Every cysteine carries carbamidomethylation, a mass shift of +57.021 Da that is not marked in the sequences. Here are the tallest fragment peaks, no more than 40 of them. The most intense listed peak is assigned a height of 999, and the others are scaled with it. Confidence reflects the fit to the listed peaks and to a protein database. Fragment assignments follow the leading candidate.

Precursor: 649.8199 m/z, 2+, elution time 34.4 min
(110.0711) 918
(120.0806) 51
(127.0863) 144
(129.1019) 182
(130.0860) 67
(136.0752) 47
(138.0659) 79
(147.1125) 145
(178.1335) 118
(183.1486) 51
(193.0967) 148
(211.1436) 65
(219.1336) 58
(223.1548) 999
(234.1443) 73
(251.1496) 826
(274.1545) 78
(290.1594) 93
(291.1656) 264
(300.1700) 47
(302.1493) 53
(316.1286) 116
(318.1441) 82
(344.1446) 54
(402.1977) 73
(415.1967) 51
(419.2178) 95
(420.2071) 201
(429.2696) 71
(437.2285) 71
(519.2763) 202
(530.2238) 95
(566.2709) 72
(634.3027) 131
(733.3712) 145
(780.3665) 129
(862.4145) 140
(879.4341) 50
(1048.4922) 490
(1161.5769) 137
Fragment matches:
110.0711,imm. H
129.1019,y1-H2O
130.0860,y1-NH3
147.1125,y1
223.1548,a2
234.1443,y2
251.1496,b2
291.1656,y3
300.1700,internal-LW
316.1286,internal-WE
344.1446,internal-EVD
402.1977,y4-H2O
415.1967,internal-WEV
419.2178,b3-H2O
420.2071,y4
437.2285,b3
519.2763,y5
530.2238,internal-WEVD
566.2709,b4
634.3027,y6
733.3712,y7
780.3665,b6
862.4145,y8
879.4341,b7
1048.4922,y9
1161.5769,y10
Possible peptides:
- HLWEVDVQ(deam)GSK, secure
Elemental formula: C58H87N15O19
Calculated monoisotopic mass: 1297.6303 Da
Bond coverage: 10 of 10
Source protein: Argininosuccinate lyase (ASL, P04424)
Location: 33-43
Measured neutral mass: 1297.625 Da
Order not shown by the fragments: none

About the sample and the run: The sample was sourced from Homo sapiens. Conditions of this sample: clinical group: histologically normal; time: adult; material: liver; extract: basic reversed-phase peptide fractionation; method: basic reversed-phase fractionation, LTQ Orbitrap Velos; fraction: 14. Protease: trypsin. The fragmentation method was HCD.